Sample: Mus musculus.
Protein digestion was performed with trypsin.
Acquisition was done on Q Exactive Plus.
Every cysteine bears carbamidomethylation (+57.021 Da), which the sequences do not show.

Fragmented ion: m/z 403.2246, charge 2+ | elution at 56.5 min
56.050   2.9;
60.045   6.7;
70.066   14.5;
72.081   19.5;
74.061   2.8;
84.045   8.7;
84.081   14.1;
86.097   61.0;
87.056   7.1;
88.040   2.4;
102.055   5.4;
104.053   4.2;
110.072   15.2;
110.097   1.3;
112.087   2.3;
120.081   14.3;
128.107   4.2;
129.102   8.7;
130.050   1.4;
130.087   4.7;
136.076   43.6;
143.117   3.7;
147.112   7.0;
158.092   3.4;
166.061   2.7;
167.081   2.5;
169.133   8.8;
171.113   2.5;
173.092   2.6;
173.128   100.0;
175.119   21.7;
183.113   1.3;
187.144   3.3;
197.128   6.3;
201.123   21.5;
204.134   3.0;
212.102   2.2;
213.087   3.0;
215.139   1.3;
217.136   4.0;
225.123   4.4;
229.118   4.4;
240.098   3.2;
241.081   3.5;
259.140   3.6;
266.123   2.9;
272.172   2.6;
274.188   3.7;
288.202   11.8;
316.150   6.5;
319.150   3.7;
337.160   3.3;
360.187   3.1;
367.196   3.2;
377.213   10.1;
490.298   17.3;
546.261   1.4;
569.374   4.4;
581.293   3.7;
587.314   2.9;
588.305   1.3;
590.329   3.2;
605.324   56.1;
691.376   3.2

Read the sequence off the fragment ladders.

Precursor m/z 403.2246, charge 2+, neutral mass 804.435 Da.

y series, read from the C-terminus, beginning at water plus a proton (19.018):
y1 175.119: +156.101 = R
y3 377.213: +202.094 = a gap that may be A + M, or T + T (this step gives no order)
y4 490.298: +113.085 = L/I
y5 605.324: +115.026 = D
Subtract the last y ion from the whole peptide (MH+): 200.12 = a gap that may be L/I + S, or T + V (this step gives no order)

b fragments, read from the N-terminus, starting with one proton (1.007):
b2 201.123: +200.116 = a gap that may be L/I + S, or T + V (this step gives no order)
b3 316.150: +115.027 = D

Putting the steps together: [200.116 Da]DL[202.094 Da]R. This is not a full sequence. L stands for leucine or isoleucine, which have the same mass.

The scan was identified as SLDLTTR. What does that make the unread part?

SL weighs 200.116, for the gap of 200.116.
TT weighs 202.095, for the gap of 202.094.
Whole peptide: calculated 804.434 Da, measured 804.435.

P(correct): 95%
Peaks accounted for:
m/z 175.119: y1
m/z 377.213: y3
m/z 490.298: y4
m/z 605.324: y5
m/z 201.123: b2
m/z 316.150: b3
m/z 158.092: y1-NH3
m/z 259.140: y2-NH3
m/z 360.187: y3-NH3
m/z 587.314: y5-H2O
m/z 183.113: b2-H2O
m/z 60.045: a1
m/z 173.128: a2
m/z 187.144: internal LT-CO
m/z 197.128: internal LT-H2O
m/z 215.139: internal LT
m/z 229.118: internal LD
m/z 74.061: imm. T
m/z 86.097: imm. L/I
m/z 88.040: imm. D
m/z 112.087: imm. R-NH3